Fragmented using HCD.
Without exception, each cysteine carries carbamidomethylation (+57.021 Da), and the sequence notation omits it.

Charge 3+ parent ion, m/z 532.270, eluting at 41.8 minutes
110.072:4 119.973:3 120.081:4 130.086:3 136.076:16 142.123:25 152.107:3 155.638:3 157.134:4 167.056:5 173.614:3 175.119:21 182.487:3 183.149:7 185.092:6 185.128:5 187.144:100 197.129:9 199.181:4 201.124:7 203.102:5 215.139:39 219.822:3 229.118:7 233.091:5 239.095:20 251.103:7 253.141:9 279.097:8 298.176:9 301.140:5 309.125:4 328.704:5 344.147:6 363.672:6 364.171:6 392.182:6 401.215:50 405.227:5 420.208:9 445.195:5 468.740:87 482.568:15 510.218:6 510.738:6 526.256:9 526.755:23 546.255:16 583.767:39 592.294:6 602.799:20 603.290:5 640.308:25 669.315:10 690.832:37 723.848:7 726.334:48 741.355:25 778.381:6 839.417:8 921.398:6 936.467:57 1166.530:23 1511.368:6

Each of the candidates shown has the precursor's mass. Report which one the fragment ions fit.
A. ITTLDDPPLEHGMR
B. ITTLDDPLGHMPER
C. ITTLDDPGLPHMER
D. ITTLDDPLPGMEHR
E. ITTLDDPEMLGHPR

Answer: B
Count of matched b and y ions: 12 for A, 16 for B, 13 for C, 14 for D and 12 for E.

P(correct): 0.99
Assignments: {"imm. H": 110.072, "y1": 175.119, "internal TT-H2O": 185.092, "a2": 187.144, "b2-H2O": 197.129, "internal LD-CO": 201.124, "internal TT": 203.102, "b2": 215.139, "internal LD": 229.118, "b3-H2O": 298.176, "internal LDD": 344.147, "y6²⁺": 363.672, "y3": 401.215, "internal PLGH": 405.227, "y7²⁺": 420.208, "internal TLDD": 445.195, "y8²⁺": 468.740, "y9²⁺": 526.256, "y10²⁺": 583.767, "y11²⁺": 640.308, "y5": 669.315, "y12²⁺": 690.832, "y6": 726.334, "y13²⁺": 741.355, "y7": 839.417, "y8": 936.467, "y10": 1166.530}